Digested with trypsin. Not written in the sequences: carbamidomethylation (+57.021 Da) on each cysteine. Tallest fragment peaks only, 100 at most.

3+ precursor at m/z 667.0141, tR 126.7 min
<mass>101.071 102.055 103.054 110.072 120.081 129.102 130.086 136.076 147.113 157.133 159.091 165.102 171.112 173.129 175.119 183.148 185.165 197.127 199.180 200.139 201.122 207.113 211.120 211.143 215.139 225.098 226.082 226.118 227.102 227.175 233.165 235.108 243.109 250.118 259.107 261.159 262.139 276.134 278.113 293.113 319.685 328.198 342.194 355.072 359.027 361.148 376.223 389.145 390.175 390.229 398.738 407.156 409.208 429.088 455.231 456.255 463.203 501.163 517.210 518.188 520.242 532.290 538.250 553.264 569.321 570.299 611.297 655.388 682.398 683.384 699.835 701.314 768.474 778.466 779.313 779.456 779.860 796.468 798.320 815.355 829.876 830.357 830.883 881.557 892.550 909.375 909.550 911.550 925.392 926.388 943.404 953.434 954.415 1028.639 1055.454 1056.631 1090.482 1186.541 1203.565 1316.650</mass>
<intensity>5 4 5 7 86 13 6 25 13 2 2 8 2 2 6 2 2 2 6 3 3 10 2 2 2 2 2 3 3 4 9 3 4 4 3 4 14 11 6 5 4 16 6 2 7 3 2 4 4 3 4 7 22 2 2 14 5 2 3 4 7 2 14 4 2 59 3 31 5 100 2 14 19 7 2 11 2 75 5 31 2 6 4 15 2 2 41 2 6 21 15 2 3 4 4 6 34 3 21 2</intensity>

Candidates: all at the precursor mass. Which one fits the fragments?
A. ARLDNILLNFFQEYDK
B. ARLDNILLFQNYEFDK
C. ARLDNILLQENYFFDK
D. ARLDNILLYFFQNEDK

Option B.

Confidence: 99%
Fragment assignments:
147.113,y1
262.139,y2
409.208,y3
538.250,y4
701.314,y5
815.355,y6
1090.482,y8
1203.565,y9
1316.650,y10
456.255,b4
570.299,b5
683.384,b6
342.194,b6^2+
796.468,b7
398.738,b7^2+
909.550,b8
129.102,y1-H2O
130.086,y1-NH3
520.242,y4-H2O
926.388,y7-NH3
463.203,y7-H2O^2+
1186.541,y9-NH3
211.120,b2-NH3
655.388,a6
768.474,a7
881.557,a8
199.180,internal-IL-CO
227.175,internal-IL
233.165,internal-LF-CO
243.109,internal-QN
250.118,internal-NY-CO
261.159,internal-LF
276.134,internal-FQ
278.113,internal-NY
293.113,internal-YE
389.145,internal-NYE-H2O
390.175,internal-FQN
407.156,internal-NYE
101.071,Q immonium
102.055,E immonium
120.081,F immonium
136.076,Y immonium